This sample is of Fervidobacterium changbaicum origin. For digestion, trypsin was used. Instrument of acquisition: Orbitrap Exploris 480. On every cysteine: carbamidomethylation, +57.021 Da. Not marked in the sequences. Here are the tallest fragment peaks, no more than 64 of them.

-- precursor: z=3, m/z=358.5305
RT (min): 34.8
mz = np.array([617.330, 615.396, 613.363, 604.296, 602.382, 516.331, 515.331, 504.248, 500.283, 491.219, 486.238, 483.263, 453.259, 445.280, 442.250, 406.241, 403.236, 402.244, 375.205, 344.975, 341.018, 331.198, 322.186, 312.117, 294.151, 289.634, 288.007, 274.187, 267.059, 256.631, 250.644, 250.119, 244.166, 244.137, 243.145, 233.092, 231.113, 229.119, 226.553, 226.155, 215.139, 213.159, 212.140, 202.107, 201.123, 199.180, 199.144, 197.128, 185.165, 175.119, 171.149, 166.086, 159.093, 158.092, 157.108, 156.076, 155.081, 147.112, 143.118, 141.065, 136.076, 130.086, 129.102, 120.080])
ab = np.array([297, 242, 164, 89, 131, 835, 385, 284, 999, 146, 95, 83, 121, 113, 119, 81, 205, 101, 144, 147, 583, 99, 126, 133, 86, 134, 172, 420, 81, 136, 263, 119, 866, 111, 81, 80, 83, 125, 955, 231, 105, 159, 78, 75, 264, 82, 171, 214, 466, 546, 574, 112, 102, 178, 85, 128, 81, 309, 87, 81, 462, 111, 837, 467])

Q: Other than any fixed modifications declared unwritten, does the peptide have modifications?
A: Yes. The peptide carries the following: oxidation on M3.

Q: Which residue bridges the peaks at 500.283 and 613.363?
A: That is a gap of 113.080, so it matches leucine or isoleucine (L/I) (residue mass 113.084).

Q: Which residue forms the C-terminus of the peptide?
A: Arginine, written R.

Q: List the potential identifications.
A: NAM(ox)KIPEVR
Probability: 0.98

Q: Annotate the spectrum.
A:
157.108 y1-H2O
158.092 a2
175.119 y1
231.113 b4²⁺
250.644 y4²⁺
274.187 y2
500.283 y4
613.363 y5

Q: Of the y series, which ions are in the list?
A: y1, y2, y4 and y5.

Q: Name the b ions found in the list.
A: b4.

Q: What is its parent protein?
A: Protein translocase subunit SecY (secY, A0ABX5QRV1), residues 7 to 15.